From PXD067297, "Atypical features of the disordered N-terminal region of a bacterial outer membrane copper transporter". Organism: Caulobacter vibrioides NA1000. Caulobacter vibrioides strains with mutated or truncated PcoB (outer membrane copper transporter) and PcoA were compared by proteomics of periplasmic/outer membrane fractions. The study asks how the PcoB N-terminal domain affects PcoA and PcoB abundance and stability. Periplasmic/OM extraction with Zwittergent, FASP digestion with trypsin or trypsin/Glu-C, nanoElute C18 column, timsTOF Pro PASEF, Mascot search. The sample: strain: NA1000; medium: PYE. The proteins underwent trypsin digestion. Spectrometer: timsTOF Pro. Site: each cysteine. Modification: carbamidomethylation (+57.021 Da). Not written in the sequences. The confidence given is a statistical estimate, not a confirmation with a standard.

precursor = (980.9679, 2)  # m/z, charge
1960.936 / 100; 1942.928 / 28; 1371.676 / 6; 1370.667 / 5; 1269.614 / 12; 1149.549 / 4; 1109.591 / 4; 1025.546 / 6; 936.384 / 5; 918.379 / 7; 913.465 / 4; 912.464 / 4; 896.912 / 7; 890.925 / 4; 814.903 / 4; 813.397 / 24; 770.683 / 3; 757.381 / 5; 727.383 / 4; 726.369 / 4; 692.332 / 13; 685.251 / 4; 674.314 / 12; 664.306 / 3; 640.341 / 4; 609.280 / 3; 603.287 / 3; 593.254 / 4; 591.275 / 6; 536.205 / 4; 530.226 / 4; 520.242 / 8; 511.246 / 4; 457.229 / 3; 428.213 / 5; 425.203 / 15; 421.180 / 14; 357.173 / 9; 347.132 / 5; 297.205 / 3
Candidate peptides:
1. VAYDAATN(deam)ELVSSTIDYK	85%
2. another sequence or form	15%
Mods: deamidation on N8 | Formula: C86H133N19O33 | Error: -5.1 ppm | Matched intensity: 64% | Protein: Flagellar hook protein FlgE (flgE, P35806) | Taxon: Caulobacter vibrioides | Neutral mass: 1959.921 Da | Residues the ladder does not order: V1-A5, N8-E9, S13-I15, D16-K18
Assignments: [(425.20, "y3"), (457.23, "internal N(deam)ELV"), (520.24, "b5"), (591.28, "b6"), (674.31, "b7-H2O"), (692.33, "b7"), (726.37, "y6"), (813.40, "y7"), (912.46, "y8"), (913.47, "y8 13C"), (918.38, "b9-H2O"), (936.38, "b9"), (1025.55, "y9"), (1269.61, "y11"), (1370.67, "y12"), (1371.68, "y12 13C"), (1960.94, "parent")]